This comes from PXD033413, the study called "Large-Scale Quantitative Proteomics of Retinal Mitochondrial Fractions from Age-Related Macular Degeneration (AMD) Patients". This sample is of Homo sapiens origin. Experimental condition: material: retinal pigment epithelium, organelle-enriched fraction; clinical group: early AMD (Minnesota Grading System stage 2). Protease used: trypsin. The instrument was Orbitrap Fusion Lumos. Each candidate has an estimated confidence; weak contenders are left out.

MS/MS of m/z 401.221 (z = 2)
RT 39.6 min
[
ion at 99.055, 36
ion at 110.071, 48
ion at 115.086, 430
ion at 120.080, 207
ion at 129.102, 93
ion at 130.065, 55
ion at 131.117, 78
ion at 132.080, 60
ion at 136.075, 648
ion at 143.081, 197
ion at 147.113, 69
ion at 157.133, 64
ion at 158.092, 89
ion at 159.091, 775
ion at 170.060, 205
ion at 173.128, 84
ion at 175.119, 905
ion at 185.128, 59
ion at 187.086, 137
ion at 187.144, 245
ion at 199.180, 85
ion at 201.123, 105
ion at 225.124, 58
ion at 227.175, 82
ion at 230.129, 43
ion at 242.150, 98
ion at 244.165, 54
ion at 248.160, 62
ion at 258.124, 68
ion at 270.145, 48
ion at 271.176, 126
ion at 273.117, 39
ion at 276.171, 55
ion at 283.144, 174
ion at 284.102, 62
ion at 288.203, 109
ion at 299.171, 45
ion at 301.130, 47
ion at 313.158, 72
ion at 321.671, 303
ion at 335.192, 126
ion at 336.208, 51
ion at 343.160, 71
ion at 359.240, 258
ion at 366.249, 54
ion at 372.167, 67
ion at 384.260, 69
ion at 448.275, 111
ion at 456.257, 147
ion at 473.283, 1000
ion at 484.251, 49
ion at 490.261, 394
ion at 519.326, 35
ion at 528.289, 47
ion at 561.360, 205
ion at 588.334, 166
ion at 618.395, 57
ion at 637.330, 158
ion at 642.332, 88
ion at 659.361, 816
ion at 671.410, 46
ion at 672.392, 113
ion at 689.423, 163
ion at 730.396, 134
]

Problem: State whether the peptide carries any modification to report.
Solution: Negative.

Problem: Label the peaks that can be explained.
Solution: y1 +R = 175.119, y2 +L = 288.203, y3 +A = 359.240, y4 +N = 473.283, y5 +W = 659.361, y6 +A = 730.396, b2 +AA = 143.081, y1-NH3 = 158.092, y2-NH3 = 271.176, y4-NH3 = 456.257, y5-NH3 = 642.332, y5-NH3 2+ = 321.671, a2 = 115.086, internal AL-CO = 157.133, internal AL = 185.128, internal AW-CO = 230.129, internal AW = 258.124, internal NAL = 299.171, internal WN = 301.130, internal AWN = 372.167, Imm-W = 159.091

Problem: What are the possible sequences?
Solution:
  AAWNALR (prob. 99%)

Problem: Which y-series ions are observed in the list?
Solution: y1, y2, y3, y4, y5 and y6.